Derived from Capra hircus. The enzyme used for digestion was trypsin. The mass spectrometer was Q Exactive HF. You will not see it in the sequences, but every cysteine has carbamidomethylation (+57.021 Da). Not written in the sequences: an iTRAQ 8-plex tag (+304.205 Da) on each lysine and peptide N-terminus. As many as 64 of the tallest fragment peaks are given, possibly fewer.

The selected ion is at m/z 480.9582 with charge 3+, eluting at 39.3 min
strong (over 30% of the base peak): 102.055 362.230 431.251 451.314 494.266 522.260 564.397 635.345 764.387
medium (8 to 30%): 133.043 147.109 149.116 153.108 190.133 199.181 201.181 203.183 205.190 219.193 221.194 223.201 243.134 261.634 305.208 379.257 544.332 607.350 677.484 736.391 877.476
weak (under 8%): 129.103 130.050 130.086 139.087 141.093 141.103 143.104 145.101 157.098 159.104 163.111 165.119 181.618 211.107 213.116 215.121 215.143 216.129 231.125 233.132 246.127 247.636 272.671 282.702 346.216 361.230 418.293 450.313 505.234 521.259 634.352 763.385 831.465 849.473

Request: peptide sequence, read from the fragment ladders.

For the precursor at m/z 480.9582 in charge state 3+, the neutral mass is 1439.853 Da.

We read the y series from the C-terminus, starting from water plus a proton (19.018):
y1 451.314: +432.296 = K(+304.21)
y2 564.397: +113.083 = L/I
y3 677.484: +113.087 = L/I
The last y ion falls 763.38 short of MH+, which corresponds to a gap that this step does not resolve

Starting from a proton (1.007), the b series reads from the N-terminus:
b1 362.230: +361.223 = G with the terminal +304.21
b2 522.260: +160.030 = C(+57.02)
b3 635.345: +113.085 = L/I
b4 764.387: +129.042 = E
b5 877.476: +113.089 = L/I
How far from the last b ion to MH+ minus water? 545.37 = maybe K(+304.21) + L/I; order not shown

Result: GCLELIK, 1439.863 Da (calculated). These steps cannot tell L from I.

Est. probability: 99%
Annotation: y1 at 451.314 | y2 at 564.397 | y2 2+ at 282.702 | y3 at 677.484 | b1 at 362.230 | b2 at 522.260 | b3 at 635.345 | b4 at 764.387 | b5 at 877.476 | a2 at 494.266 | a3 at 607.350 | a4 at 736.391 | a5 at 849.473 | imm E at 102.055 | imm C(cam) at 133.043 | tag ion at 305.208